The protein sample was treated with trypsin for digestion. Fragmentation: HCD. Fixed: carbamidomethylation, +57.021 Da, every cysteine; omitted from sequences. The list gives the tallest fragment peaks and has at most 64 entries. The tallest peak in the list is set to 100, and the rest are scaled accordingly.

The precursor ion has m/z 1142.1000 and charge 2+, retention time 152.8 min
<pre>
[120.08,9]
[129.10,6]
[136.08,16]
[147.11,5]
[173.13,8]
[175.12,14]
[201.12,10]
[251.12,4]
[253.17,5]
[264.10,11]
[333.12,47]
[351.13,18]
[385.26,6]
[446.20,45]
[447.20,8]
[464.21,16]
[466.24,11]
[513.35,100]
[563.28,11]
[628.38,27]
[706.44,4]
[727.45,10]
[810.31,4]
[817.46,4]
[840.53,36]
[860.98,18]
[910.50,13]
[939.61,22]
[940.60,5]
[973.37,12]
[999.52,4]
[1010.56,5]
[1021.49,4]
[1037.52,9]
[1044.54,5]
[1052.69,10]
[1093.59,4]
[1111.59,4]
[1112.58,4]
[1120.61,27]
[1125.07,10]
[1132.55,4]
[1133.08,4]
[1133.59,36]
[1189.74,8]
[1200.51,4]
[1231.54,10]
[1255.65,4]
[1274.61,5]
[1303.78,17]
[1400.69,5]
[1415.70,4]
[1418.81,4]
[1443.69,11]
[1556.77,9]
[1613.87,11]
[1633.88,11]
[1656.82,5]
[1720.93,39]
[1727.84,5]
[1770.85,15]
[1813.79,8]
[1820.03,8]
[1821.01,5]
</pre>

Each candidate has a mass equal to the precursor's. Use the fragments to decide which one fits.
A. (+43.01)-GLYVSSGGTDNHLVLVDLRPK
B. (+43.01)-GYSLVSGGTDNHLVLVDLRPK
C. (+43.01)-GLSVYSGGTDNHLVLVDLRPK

B
Matched b and y ions by option: 19 for A, 25 for B and 19 for C.

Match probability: 99%
Annotation:
129.10	y1-H2O+
136.08	imm(Y)
147.11	y1+
173.13	internal-SL-CO
201.12	internal-SL
264.10	b2+
333.12	b3-H2O+
351.13	b3+
446.20	b4-H2O+
464.21	b4+
513.35	y4+
563.28	b5+
628.38	y5+
727.45	y6+
817.46	y15++
840.53	y7+
860.98	y16++
910.50	y17++
939.61	y8+
1010.56	y19++
1052.69	y9+
1133.08	p-H2O++
1133.59	p-NH3++
1189.74	y10+
1231.54	b12+
1303.78	y11+
1415.70	a14+
1418.81	y12+
1443.69	b14+
1556.77	b15+
1633.88	y15+
1720.93	y16+
1770.85	b17+
1820.03	y17+